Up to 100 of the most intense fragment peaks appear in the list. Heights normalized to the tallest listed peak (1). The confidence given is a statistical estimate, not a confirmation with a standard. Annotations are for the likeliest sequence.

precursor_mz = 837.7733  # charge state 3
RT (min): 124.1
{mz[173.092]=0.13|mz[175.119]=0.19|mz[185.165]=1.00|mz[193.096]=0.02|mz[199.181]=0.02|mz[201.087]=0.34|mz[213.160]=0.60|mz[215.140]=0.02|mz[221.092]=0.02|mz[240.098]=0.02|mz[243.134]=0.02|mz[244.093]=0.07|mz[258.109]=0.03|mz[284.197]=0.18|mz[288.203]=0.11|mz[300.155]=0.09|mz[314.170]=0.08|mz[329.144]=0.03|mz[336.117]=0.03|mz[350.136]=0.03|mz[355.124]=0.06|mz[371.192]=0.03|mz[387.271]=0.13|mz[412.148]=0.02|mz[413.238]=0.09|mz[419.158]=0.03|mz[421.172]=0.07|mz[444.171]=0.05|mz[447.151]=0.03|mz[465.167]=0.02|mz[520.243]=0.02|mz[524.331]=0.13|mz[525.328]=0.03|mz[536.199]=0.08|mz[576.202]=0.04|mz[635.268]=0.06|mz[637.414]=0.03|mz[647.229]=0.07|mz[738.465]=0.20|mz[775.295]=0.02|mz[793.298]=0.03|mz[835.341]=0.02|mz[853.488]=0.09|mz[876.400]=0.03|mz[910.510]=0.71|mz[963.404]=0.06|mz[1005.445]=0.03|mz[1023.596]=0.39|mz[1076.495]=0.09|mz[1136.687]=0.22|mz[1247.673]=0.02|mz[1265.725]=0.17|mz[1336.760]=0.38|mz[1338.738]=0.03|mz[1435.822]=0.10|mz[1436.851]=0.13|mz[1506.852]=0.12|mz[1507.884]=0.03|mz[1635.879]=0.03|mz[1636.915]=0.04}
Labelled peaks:
  175.12 y(1) +R
  288.20 y(2) +I
  387.27 y(3) +V
  524.33 y(4) +H
  637.41 y(5) +L
  738.47 y(6) +T
  853.49 y(7) +D
  910.51 y(8) +G
  1023.60 y(9) +L
  1136.69 y(10) +L
  1265.73 y(11) +E
  1336.76 y(12) +A
  1435.82 y(13) +V
  1506.85 y(14) +A
  213.16 b(2) +LV
  284.20 b(3) +A
  413.24 b(4) +E
  876.40 b(8)
  1005.45 b(9) +E
  1076.50 b(10) +A
  185.17 a(2)
  173.09 internal AE-CO
  193.10 internal GY-CO
  201.09 internal AE
  215.14 internal TL
  221.09 internal GY
  240.10 internal EQ-H2O
  243.13 internal EL
  244.09 internal QD
  258.11 internal EQ
  300.16 internal VAE
  314.17 internal AEL
  329.14 internal AEQ
  336.12 internal DGY
  350.14 internal GYE
  371.19 internal EAVA
  421.17 internal GYEA
  444.17 internal AEQD
Possible peptides:
1. LVAEQDGYEAVAELLGDTLHVIR - 0.99
PTMs: none
Theoretical neutral mass: 2510.3017 Da
Observed mass: 2510.298 Da
Order not shown by the fragments: L1-V2, Q5-Y8

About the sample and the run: The analysed material came from Microbacterium sp. The sample: strain: HG3. Enzyme: trypsin. Measured on Q Exactive HF.